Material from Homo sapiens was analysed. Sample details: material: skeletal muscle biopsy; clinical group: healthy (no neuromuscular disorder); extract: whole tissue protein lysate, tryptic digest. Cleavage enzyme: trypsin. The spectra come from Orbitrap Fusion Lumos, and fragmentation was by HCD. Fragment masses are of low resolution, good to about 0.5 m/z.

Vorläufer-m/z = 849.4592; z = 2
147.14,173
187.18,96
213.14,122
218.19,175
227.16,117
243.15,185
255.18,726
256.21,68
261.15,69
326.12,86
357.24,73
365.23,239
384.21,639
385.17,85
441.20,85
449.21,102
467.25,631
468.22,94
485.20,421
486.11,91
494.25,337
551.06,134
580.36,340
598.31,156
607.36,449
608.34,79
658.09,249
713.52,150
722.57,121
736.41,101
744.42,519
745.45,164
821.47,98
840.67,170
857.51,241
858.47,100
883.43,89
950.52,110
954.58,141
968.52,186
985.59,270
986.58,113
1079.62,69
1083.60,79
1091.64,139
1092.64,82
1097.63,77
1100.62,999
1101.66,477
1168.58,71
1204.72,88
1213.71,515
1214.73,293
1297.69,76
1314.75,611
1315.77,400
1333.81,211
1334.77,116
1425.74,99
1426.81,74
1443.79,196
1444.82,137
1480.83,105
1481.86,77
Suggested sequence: [Formyl]-LLETIDQLHLEFAK (prob. 0.85)
Modified residues: formylation on the N-terminus | Formula: C78H124N18O24 | Calculated mass: 1696.9036 Da | Mass error: +0.2 ppm | Intensity explained: 88% | Bonds covered: 12 of 13 | Protein's organism: Homo sapiens
Peak annotations:
| m/z | ion |
|---|---|
| 147.14 | y1 +K |
| 218.19 | y2 +A |
| 365.23 | y3 +F |
| 494.25 | y4 +E |
| 607.36 | y5 +L |
| 744.42 | y6 +H |
| 857.51 | y7 +L |
| 985.59 | y8 +Q |
| 1100.62 | y9 +D |
| 551.06 | y9++ |
| 1213.71 | y10 +I |
| 1314.75 | y11 +T |
| 658.09 | y11++ |
| 1443.79 | y12 +E |
| 722.57 | y12++ |
| 255.18 | b2 +[Formyl]-LL |
| 384.21 | b3 +E |
| 485.20 | b4 +T |
| 598.31 | b5 +I |
| 954.58 | b8 +DQL |
| 1091.64 | b9 +H |
| 1204.72 | b10 +L |
| 1333.81 | b11 +E |
| 1480.83 | b12 +F |
| 968.52 | y8-NH3 |
| 1083.60 | y9-NH3 |
| 1297.69 | y11-NH3 |
| 1425.74 | y12-H2O |
| 467.25 | b4-H2O |
| 580.36 | b5-H2O |
| 227.16 | a2 |
| 713.52 | b6 or y12-H2O++ |
| 840.67 | precursor-H2O++ |
| 385.17 | b3 isotope |
| 468.22 | b4-H2O isotope |
| 486.11 | b4 isotope |
| 608.34 | y5 isotope |
| 745.45 | y6 isotope |
| 858.47 | y7 isotope |
| 986.58 | y8 isotope |
| 1092.64 | b9 isotope |
| 1101.66 | y9 isotope |
| 1214.73 | y10 isotope |
| 1315.77 | y11 isotope |
| 1334.77 | b11 isotope |
| 1444.82 | y12 isotope |
| 1481.86 | b12 isotope |